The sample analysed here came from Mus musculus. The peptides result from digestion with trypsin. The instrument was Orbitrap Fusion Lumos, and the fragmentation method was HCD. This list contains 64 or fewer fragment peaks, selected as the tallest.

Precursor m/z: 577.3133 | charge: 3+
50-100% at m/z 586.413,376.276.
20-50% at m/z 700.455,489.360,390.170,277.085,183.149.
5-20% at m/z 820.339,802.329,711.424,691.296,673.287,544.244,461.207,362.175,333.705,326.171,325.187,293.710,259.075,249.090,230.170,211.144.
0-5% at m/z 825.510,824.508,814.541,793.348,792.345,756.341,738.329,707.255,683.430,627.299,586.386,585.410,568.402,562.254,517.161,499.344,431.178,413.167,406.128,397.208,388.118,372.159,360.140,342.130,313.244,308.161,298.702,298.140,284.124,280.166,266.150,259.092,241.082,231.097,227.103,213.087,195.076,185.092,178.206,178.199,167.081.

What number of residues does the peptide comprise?
Residues: 13.

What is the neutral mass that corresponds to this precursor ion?
1728.918 Da, the result of (m/z minus 1.00728) times 3.

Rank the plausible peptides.
M[Oxidation]EIATEEPLNPIK[TMT6plex] - 99%

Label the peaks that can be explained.
376.276: y1 +K[TMT6plex], 489.360: y2 +I, 586.413: y3 +P, 293.710: y3^2, 700.455: y4 +N, 277.085: b2 +M[Oxidation]E, 390.170: b3 +I, 461.207: b4 +A, 562.254: b5 +T, 691.296: b6 +E, 820.339: b7 +E, 568.402: y3-H2O, 683.430: y4-NH3, 213.087: b2-CH4SO, 259.075: b2-H2O, 326.171: b3-CH4SO, 372.159: b3-H2O, 397.208: b4-CH4SO, 544.244: b5-H2O, 627.299: b6-CH4SO, 673.287: b6-H2O, 756.341: b7-CH4SO, 802.329: b7-H2O, 249.090: a2, 362.175: a3, 792.345: a7, 183.149: internal PL-CO, 211.144: internal PL, 227.103: internal EP, 231.097: internal TE, 241.082: internal EE-H2O, 259.092: internal EE, 325.187: internal PLN, 342.130: internal TEE-H2O, 360.140: internal TEE, 431.178: internal ATEE, 230.170: intact tag

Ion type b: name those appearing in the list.
b2, b3, b4, b5, b6 and b7.

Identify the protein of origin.
Inorganic pyrophosphatase 2, mitochondrial (Ppa2, Q91VM9), residues 101 to 113.

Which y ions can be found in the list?
y1, y2, y3 and y4.